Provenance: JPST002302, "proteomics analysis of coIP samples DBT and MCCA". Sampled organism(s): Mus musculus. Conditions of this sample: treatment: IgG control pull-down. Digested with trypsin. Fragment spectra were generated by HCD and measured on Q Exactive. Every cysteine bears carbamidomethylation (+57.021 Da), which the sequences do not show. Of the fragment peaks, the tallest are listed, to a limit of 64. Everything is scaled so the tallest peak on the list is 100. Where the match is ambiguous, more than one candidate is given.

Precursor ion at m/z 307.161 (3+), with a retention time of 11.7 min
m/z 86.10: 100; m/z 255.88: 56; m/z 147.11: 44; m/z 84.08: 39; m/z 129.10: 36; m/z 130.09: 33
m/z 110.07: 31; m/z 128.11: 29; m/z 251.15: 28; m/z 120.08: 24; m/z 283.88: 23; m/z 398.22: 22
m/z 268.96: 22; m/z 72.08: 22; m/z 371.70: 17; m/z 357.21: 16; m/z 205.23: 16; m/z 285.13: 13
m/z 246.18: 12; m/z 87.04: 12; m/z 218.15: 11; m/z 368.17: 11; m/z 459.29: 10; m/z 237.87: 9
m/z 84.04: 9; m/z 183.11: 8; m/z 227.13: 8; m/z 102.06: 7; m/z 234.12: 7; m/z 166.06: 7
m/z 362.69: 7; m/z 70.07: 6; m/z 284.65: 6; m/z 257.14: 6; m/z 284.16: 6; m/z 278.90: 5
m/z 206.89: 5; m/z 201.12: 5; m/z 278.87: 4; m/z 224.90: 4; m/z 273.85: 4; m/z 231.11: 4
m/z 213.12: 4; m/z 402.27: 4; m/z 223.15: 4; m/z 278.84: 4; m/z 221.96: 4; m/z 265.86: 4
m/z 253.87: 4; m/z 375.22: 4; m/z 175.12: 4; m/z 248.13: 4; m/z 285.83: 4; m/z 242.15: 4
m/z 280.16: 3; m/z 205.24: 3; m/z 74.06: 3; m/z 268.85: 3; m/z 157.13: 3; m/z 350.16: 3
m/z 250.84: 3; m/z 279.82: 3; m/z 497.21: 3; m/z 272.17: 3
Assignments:
y1 +K	147.11
y1^2+	74.06
y2 +V	246.18
y3 +E	375.22
b2 +LH	251.15
b3 +F	398.22
y1-18	129.10
y1-17	130.09
y3-18	357.21
a2	223.15
parent-64^3+	285.83
HF-28 internal	257.14
HF internal	285.13
imm. V	72.08
imm. E-18	84.04
imm. K-17	84.08
imm. L/I	86.10
imm. E	102.06
imm. H	110.07
imm. F	120.08
Peptide call: LHFM[Oxidation]EVK
Conf.: 0.98
PTMs: oxidation on M4
Calculated monoisotopic mass: 918.4633 Da
Share of listed intensity explained: 56%
Cleavages seen: 5 of 6
From protein: Myosin-binding protein C, cardiac-type (Mybpc3, O70468)
Order not shown by the fragments: L1-H2